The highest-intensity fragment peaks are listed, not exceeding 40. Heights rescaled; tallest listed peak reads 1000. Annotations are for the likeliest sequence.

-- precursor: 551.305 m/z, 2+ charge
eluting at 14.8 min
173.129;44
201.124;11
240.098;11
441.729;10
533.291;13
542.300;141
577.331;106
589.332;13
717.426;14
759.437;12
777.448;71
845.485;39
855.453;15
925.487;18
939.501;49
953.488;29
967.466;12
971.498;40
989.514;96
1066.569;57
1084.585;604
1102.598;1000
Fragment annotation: 589.332: y5; 717.426: y6 +K; 845.485: y7 +Q; 240.098: b2-NH3; 441.729: b7-NH3++; 953.488: b8-NH3; 542.300: precursor-H2O++
Best hit: QQQKRTEAL, 90%
Protein match: Protein SCO2 homolog, mitochondrial (SCO2, O43819)
Protein's organism: Homo sapiens
Measured neutral mass: 1100.595 Da

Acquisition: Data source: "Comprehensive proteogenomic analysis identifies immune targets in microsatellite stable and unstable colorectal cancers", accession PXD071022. Sample organism: Homo sapiens. Sample details: material: primary tumor tissue (colon); clinical group: colorectal adenocarcinoma; extract: HLA class I peptides (W6/32 immunoprecipitation). No protease step here; the peptides were measured undigested. Note that the instrument was Orbitrap Ascend.